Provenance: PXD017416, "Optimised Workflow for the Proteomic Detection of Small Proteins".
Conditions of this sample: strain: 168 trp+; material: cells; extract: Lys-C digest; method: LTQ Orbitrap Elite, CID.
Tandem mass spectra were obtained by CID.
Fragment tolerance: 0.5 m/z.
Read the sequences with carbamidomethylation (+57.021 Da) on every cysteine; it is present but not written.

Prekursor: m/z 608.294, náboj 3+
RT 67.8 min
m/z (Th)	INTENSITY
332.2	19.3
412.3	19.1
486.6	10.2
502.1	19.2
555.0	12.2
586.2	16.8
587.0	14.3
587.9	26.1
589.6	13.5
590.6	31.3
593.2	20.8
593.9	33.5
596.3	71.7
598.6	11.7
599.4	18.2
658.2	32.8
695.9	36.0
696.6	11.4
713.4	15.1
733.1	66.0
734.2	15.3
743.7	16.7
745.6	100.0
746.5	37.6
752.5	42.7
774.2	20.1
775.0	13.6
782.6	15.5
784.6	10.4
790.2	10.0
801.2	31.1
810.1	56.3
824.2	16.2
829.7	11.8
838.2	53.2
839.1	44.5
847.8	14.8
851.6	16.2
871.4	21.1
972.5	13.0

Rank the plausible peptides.
GFDVRYLTGTDEHGQK (prob. 99%)

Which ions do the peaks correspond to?
332.2 y(3)
598.6 y(5)
713.4 y(6)
871.4 y(8)
972.5 y(9)
486.6 y(9)++
752.5 y(13)++
502.1 y(13)+++
810.1 y(14)++
589.6 y(15)+++
851.6 b(7)
775.0 b(14)++

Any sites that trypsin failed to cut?
The number of missed sites is 1: after R5.